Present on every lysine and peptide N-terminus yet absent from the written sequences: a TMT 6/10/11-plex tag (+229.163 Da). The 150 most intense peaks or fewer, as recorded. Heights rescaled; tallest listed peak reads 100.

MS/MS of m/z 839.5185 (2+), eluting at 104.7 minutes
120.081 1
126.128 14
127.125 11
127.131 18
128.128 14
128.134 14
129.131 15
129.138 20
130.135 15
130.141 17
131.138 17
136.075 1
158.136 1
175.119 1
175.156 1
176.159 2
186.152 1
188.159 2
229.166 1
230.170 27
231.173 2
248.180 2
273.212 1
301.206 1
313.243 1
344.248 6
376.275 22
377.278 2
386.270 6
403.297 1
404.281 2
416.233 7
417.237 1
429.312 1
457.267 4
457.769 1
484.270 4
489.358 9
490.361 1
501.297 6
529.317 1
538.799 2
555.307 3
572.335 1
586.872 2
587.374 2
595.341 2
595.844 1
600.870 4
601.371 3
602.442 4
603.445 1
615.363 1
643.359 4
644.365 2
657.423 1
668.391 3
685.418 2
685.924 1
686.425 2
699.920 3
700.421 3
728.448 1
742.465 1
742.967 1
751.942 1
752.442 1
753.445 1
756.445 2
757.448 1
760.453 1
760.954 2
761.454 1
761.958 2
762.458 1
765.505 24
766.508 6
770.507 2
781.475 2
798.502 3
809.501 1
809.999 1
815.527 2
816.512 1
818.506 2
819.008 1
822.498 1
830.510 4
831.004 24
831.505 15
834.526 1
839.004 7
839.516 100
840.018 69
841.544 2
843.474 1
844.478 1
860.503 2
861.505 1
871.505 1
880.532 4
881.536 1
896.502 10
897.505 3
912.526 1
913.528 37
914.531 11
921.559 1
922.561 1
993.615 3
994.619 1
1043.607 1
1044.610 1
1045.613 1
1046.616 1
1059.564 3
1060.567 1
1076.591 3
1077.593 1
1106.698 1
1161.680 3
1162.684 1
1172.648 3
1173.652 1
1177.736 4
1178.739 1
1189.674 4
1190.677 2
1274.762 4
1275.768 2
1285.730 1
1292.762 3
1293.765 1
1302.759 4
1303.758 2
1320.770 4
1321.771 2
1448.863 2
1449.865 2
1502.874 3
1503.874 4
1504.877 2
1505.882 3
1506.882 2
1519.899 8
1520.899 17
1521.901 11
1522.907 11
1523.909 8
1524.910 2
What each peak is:
376.275,y1
489.358,y2
602.442,y3
765.505,y4
880.532,y5
993.615,y6
1106.698,y7
1177.736,y8
1292.762,y9
386.270,b1
501.297,b2
572.335,b3
685.418,b4
798.502,b5
913.528,b6
457.267,b6++
1076.591,b7
538.799,b7++
1189.674,b8
595.341,b8++
1302.759,b9
1274.762,y9-H2O
484.270,b2-NH3
555.307,b3-NH3
668.391,b4-NH3
781.475,b5-NH3
896.502,b6-NH3
1059.564,b7-NH3
1172.648,b8-NH3
1285.730,b9-NH3
657.423,a4
770.507,a5
1161.680,a8
830.510,prec-H2O++
831.004,prec-NH3++
839.516,prec++
136.075,immonium Y
230.170,cleaved tag
126.128,reporter ion
127.125,reporter ion
127.131,reporter ion
128.128,reporter ion
128.134,reporter ion
129.131,reporter ion
129.138,reporter ion
130.135,reporter ion
130.141,reporter ion
131.138,reporter ion
231.173,cleaved tag M+1
377.278,y1 M+1
457.769,b6++ M+1
490.361,y2 M+1
595.844,b8++ M+1
603.445,y3 M+1
686.425,b4 M+1
766.508,y4 M+1
831.505,prec-NH3++ M+1
840.018,prec++ M+1
881.536,y5 M+1
897.505,b6-NH3 M+1
914.531,b6 M+1
994.619,y6 M+1
1060.567,b7-NH3 M+1
1077.593,b7 M+1
1162.684,a8 M+1
1173.652,b8-NH3 M+1
1178.739,y8 M+1
1190.677,b8 M+1
1275.768,y9-H2O M+1
1293.765,y9 M+1
1303.758,b9 M+1
Assignment: RDALLDYLIK, confident, 99%
Modified residues: only the fixed ones; Monoisotopic mass: 1677.0231 Da; Precursor mass error: -0.4 ppm; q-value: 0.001

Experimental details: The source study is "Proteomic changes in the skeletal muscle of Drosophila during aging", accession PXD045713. The origin of the sample is Drosophila melanogaster. Sample conditions: run type: fraction series; strain: w1118; material: thorax (skeletal muscle), male; mixed conditions: age 1 week and 8 weeks; fraction: 3. The protease here was trypsin. Acquisition details: instrument Orbitrap Fusion, fragmentation HCD.